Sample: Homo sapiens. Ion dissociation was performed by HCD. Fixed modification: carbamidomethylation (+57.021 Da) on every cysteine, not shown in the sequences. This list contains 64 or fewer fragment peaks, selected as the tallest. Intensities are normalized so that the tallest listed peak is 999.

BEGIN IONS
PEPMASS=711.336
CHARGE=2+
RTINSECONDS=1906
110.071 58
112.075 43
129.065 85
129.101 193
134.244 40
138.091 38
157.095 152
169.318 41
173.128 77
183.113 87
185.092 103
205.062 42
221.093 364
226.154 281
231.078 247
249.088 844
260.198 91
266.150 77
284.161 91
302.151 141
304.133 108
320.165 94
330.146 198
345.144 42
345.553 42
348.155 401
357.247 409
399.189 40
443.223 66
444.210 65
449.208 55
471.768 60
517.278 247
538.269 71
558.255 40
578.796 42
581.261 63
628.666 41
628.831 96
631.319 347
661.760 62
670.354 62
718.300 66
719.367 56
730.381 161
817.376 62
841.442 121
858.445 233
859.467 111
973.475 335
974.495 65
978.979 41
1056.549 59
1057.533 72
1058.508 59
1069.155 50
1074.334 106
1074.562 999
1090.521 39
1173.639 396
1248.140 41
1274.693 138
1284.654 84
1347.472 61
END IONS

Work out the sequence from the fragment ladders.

Precursor (2+) at m/z 711.336: neutral mass 1420.657 Da.

y series, read from the C-terminus, starting from water plus a proton (19.018):
y2 260.198: +241.180 = a gap that fits K + L/I (order open)
y3 357.247: +97.049 = P
y4 517.278: +160.031 = C(+57.02)
y5 631.319: +114.041 = N
y6 730.381: +99.062 = V
y7 858.445: +128.064 = Q
y8 973.475: +115.030 = D
Remainder from the last y ion to MH+: 448.19 = an unread stretch

b ladder (N-terminus first), start = proton (1.007):
b2 249.088: +248.081 = a gap that fits M(+15.99) + T (order open)
b3 348.155: +99.067 = V
b4 449.208: +101.053 = T

Reading, N- to C-terminus: [gap 248.081]VTDQVNCP[gap 241.180] (unresolved stretches are given as masses).

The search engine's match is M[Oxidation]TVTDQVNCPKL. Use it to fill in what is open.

The gap of 248.081 is M[Oxidation]T, calculated 248.083.
The gap of 241.180 is KL, calculated 241.179.
Calculated mass 1420.669 Da; observed 1420.657 Da.

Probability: 99%
Peak assignments:
* 260.20 = y(2)
* 357.25 = y(3)
* 517.28 = y(4)
* 631.32 = y(5)
* 730.38 = y(6)
* 858.45 = y(7)
* 973.48 = y(8)
* 249.09 = b(2)
* 348.16 = b(3)
* 449.21 = b(4)
* 185.09 = b(2)-64
* 231.08 = b(2)-18
* 284.16 = b(3)-64
* 330.15 = b(3)-18
* 221.09 = a(2)
* 320.17 = a(3)
* 226.15 = PK internal